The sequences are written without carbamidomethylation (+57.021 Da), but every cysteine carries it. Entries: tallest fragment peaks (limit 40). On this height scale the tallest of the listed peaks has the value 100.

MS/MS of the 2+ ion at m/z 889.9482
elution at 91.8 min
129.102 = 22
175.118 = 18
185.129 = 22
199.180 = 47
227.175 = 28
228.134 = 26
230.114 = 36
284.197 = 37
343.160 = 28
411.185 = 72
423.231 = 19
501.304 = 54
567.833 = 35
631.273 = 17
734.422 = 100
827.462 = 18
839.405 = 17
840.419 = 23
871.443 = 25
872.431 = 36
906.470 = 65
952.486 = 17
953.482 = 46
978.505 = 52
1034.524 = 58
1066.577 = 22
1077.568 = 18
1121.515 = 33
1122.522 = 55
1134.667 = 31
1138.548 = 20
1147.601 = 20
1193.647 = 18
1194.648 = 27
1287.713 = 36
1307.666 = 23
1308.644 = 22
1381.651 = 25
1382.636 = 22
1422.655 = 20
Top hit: LIEDCIQGDPTLFTR selected as M+1 (high)
Modifications: only the fixed ones | Share of listed intensity explained: 34% | Neutral mass: 1777.882 Da (M+1 peak) | Order not shown by the fragments: G8-D9, P10-L12, F13-T14
Fragment annotation:
y6 734.422
y8 906.470
y9 1034.524
a2 199.180
b7 872.431
b2 227.175
y11 1307.666
y12 1422.655
y10 1147.601
y3 423.231
y1 175.118
b5 631.273

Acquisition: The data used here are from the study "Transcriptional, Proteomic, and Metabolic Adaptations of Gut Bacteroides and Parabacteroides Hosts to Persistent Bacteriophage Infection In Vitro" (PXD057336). Cleaved with trypsin. Measured on Orbitrap Exploris 480 (HCD).